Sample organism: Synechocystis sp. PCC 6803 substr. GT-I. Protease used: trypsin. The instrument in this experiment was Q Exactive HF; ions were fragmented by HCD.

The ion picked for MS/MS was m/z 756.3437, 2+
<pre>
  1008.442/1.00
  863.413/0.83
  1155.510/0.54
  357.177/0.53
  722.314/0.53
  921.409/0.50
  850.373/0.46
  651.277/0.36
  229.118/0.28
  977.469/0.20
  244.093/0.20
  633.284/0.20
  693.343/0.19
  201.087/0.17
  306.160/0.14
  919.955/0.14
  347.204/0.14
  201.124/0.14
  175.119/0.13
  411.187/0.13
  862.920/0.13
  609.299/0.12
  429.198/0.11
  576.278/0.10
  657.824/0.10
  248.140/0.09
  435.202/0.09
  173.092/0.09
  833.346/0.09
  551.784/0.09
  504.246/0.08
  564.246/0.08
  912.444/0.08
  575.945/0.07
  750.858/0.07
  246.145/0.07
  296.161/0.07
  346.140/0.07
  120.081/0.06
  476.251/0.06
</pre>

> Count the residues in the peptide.
Peptide length = 13 residues.

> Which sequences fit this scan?
LN(+0.98)QFSAQASEEMR
Posterior probability: 98%
Lower-ranked matches: -

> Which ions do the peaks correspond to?
y9+: 1008.442
y10+: 1155.510
b3+: 357.177
y6+: 722.314
y8+: 921.409
y7+: 850.373
y5+: 651.277
b2+: 229.118
internal-N(+0.98)Q: 244.093
y11-H2O++: 633.284
y2+: 306.160
a2+: 201.124
y1+: 175.119
y3+: 435.202
y7-NH3+: 833.346
b4+: 504.246
y4+: 564.246
immonium F: 120.081
a4+: 476.251

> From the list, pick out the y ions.
y1, y2, y3, y4, y5, y6, y7, y8, y9 and y10.

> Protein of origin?
Carboxyl-terminal-processing protease (prc, P73458), residues 226 to 238.